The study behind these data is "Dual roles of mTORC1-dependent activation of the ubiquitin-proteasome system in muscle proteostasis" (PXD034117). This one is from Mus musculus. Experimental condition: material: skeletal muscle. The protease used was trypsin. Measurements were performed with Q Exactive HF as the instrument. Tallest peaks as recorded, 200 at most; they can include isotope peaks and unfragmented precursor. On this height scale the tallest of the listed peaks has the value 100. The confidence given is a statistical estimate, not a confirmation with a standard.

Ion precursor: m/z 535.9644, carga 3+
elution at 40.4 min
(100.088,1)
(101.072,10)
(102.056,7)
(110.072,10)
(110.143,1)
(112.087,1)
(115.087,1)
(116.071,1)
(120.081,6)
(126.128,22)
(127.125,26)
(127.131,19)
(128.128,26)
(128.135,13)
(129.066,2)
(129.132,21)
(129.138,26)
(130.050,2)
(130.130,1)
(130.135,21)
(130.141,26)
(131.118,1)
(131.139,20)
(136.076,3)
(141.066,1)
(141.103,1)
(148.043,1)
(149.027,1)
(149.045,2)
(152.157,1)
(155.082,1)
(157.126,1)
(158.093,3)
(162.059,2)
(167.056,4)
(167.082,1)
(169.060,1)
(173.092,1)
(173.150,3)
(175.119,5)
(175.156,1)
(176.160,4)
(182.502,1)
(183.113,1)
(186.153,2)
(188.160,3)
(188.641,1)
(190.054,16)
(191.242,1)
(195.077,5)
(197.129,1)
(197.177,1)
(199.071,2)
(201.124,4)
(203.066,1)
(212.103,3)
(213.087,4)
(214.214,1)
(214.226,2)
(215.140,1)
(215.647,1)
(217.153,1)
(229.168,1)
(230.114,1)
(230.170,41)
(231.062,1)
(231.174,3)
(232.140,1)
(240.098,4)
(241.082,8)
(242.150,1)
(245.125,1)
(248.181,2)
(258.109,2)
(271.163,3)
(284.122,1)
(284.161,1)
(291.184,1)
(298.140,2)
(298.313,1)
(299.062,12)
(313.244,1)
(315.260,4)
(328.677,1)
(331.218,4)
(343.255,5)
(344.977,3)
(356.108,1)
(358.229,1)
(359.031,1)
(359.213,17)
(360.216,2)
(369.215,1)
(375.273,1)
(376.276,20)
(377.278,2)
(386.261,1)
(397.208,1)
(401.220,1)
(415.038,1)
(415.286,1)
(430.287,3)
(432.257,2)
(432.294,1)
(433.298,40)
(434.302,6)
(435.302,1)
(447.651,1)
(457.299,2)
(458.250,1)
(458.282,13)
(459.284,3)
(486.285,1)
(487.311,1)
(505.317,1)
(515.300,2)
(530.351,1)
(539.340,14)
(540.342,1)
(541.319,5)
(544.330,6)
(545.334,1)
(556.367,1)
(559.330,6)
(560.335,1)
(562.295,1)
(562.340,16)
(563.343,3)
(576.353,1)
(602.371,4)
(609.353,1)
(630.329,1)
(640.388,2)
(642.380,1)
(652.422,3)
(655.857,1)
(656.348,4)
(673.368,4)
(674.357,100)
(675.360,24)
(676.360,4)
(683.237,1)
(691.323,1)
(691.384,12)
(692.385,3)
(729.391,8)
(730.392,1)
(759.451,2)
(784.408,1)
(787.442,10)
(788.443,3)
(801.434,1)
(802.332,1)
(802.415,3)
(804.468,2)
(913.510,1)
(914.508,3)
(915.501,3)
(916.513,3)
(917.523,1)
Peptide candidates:
  (tmt)-EVTDLQEEGK(tmt), very strong, 99%
Modified residues: a TMT 6/10/11-plex tag on the N-terminus and a TMT 6/10/11-plex tag on K10 | Precursor mass error: +3.1 ppm | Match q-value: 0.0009 | Protein match: Beta-parvin (Parvb, Q9ES46) | Residues: 38-47 | Taxon: Mus musculus | Observed mass: 1604.871 Da
Ion assignments: 376.276 -> y1+, 188.641 -> y1++, 433.298 -> y2+, 217.153 -> y2++, 562.340 -> y3+, 691.384 -> y4+, 359.213 -> b1+, 458.282 -> b2+, 559.330 -> b3+, 674.357 -> b4+, 787.442 -> b5+, 915.501 -> b6+, 415.286 -> y2-H2O+, 544.330 -> y3-H2O+, 673.368 -> y4-H2O+, 801.434 -> y5-H2O+, 802.415 -> y5-NH3+, 401.220 -> y5-H2O++, 914.508 -> y6-H2O+, 458.250 -> y6-NH3++, 541.319 -> b3-H2O+, 656.348 -> b4-H2O+, 331.218 -> a1+, 430.287 -> a2+, 759.451 -> a5+, 183.113 -> internal VT-H2O, 201.124 -> internal VT, 230.114 -> internal QE-CO, 240.098 -> internal QE-H2O, 242.150 -> internal LQ, 258.109 -> internal QE, 101.072 -> Imm-Q, 102.056 -> Imm-E, 230.170 -> cleaved tag, 126.128 -> reporter ion, 127.125 -> reporter ion, 127.131 -> reporter ion, 128.128 -> reporter ion, 128.135 -> reporter ion, 129.132 -> reporter ion, 129.138 -> reporter ion, 130.130 -> reporter ion, 130.135 -> reporter ion, 130.141 -> reporter ion, 131.139 -> reporter ion, 231.174 -> cleaved tag M+1, 360.216 -> b1+ M+1, 377.278 -> y1+ M+1, 434.302 -> y2+ M+1, 435.302 -> y2+ M+2, 459.284 -> b2+ M+1, 545.334 -> y3-H2O+ M+1, 560.335 -> b3+ M+1, 563.343 -> y3+ M+1, 675.360 -> b4+ M+1, 676.360 -> b4+ M+2, 692.385 -> y4+ M+1, 788.443 -> b5+ M+1